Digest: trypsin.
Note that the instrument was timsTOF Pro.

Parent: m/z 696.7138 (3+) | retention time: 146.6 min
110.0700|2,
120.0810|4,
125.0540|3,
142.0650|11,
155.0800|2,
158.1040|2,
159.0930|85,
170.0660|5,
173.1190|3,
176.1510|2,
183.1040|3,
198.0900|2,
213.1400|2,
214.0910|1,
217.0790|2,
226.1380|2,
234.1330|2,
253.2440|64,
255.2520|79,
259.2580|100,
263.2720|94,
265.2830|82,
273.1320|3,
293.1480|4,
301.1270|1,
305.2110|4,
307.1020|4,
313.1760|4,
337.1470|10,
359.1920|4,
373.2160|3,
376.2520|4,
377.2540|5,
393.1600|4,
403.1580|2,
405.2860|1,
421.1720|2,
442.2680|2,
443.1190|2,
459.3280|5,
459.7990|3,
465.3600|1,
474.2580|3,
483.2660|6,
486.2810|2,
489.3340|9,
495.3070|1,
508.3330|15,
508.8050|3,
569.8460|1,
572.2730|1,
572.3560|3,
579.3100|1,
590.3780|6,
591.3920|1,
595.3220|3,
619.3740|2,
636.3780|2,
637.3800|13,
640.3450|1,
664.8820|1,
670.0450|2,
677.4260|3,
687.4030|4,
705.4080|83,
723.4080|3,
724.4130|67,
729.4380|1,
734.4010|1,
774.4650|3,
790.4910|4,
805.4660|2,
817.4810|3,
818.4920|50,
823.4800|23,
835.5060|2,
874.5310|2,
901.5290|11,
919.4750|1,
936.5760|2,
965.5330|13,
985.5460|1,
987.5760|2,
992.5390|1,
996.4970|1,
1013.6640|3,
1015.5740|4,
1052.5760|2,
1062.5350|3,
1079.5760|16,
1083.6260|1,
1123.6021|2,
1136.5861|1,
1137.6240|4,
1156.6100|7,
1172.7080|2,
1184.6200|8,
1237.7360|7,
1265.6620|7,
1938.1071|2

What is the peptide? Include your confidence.
(tmtpro)-ALTDLM(ox)NWVSEGK(tmtpro)
Est. probability: 99%

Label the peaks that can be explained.
159.0930 imm. W, 305.2110 whole tag, 376.2520 b1, 489.3340 b2, 508.3330 y2, 590.3780 b3, 619.3740 y3-H2O, 637.3800 y3, 687.4030 b4-H2O, 705.4080 b4, 724.4130 y4, 805.4660 y5-H2O, 818.4920 b5, 823.4800 y5, 901.5290 b6-CH4SO, 965.5330 b6, 992.5390 y6-NH3, 1015.5740 b7-CH4SO, 1062.5350 b7-NH3, 1079.5760 b7, 1123.6021 y7, 1265.6620 b8

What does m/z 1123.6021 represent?
The peak at m/z 1123.6021 comes from y7, that is, the last 7 residues (NWVSEGK), charge 1+.

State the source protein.
Prostaglandin reductase 1 (H671_2g5770, A0A061ILI0), residues 416 to 428; the same sequence is also encoded elsewhere (other genes: 2).